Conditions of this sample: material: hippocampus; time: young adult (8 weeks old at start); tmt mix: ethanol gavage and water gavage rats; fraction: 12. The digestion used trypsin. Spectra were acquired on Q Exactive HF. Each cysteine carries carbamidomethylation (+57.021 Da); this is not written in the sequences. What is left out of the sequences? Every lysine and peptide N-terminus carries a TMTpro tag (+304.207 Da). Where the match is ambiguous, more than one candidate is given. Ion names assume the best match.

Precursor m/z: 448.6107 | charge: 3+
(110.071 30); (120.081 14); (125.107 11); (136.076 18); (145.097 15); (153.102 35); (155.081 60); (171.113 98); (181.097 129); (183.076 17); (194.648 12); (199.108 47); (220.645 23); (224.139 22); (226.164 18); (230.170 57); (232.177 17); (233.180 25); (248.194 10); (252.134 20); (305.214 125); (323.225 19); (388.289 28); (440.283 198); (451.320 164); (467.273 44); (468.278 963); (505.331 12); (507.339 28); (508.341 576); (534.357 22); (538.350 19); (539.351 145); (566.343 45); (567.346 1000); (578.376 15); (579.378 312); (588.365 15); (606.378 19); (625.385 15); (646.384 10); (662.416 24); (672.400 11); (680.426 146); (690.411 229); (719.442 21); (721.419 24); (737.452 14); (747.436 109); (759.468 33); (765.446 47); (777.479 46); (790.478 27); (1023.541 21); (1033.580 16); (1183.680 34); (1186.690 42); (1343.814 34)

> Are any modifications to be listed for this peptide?
No modifications to list.

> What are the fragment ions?
136.076 (imm. Y), 171.113 (internal PT-CO), 181.097 (internal PT-H2O), 199.108 (internal PT), 226.164 (y1²⁺), 305.214 (intact tag), 440.283 (a1), 451.320 (y1), 468.278 (b1), 508.341 (y2), 539.351 (a2), 567.346 (b2), 579.378 (y3), 646.384 (b3-H2O), 662.416 (y4-H2O), 680.426 (y4), 737.452 (a4), 747.436 (b4-H2O), 759.468 (y5-H2O), 765.446 (b4), 777.479 (y5), 1343.814 (p)

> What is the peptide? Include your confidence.
YVPTAGK (confidence 99%)

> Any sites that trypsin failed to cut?
The peptide contains none.

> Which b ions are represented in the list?
b1, b2 and b4.

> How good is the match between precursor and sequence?
The calculated m/z is 448.6108, so the error is -0.2 ppm.

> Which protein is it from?
Synaptotagmin-5 (Syt5, P47861), residues 249 to 255 (not unique: other genes encoding it, 2).